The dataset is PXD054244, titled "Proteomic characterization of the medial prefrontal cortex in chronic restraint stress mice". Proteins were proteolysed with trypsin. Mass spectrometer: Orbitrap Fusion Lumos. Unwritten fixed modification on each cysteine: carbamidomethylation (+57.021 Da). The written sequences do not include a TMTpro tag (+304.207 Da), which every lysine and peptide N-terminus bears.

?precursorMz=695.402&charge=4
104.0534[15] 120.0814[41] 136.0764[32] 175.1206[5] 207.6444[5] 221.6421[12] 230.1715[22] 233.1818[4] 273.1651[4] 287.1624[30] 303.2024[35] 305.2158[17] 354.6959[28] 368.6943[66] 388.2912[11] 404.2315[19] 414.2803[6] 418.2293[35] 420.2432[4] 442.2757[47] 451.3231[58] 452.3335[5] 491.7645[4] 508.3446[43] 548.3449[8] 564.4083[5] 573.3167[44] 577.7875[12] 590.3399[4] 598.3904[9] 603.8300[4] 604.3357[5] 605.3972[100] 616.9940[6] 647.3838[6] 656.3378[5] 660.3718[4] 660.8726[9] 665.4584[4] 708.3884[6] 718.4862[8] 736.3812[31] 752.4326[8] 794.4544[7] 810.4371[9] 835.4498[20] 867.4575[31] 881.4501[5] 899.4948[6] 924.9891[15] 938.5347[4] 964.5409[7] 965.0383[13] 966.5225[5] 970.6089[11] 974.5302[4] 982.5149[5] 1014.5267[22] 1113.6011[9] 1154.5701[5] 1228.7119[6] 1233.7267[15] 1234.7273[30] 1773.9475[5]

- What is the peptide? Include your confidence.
  HMYVFGDFKDVLIPGK
Assignment confidence: firm

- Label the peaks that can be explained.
  y3	605.3972
b3^2	368.6943
y1	451.3231
b1	442.2757
b2	573.3167
y2	508.3446
F immonium	120.0814
y3^2	303.2024
b4^2	418.2293
Y immonium	136.0764
b3	736.3812
b2^2	287.1624
b4	835.4498
tag ion	305.2158
b10^2	924.9891
M immonium	104.0534
b7^2	577.7875
b1^2	221.6421
DFKD internal	810.4371
y4	718.4862
GDFK internal	752.4326
a1	414.2803
b10^3	616.9940
a3	708.3884
b7	1154.5701
b5	982.5149
b5^2	491.7645
b11^2	974.5302

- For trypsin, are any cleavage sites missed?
  1 found, after K9.